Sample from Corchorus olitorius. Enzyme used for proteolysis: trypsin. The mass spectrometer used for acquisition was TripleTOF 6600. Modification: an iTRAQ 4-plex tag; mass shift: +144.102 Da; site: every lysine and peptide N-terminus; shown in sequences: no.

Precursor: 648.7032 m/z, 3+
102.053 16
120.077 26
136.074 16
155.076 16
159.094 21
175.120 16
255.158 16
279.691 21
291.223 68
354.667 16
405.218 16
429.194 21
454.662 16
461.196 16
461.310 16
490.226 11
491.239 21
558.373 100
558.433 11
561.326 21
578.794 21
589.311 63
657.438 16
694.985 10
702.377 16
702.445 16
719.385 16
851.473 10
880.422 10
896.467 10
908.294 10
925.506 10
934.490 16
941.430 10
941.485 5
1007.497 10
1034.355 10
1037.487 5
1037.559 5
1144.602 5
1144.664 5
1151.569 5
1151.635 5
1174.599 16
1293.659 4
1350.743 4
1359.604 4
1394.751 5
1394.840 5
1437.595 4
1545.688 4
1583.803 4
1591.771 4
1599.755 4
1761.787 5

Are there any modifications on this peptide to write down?
Nope.

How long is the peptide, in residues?
The peptide has 15 residues.

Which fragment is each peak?
291.223	y1
461.310	y3
558.373	y4
279.691	y4(2+)
657.438	y5
490.226	b3
589.311	b4
702.377	b5
1174.599	b9
102.053	E immonium

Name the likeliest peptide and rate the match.
MVDVLTEQNIVPGIK (0.99)

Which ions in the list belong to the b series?
b3, b4, b5 and b9.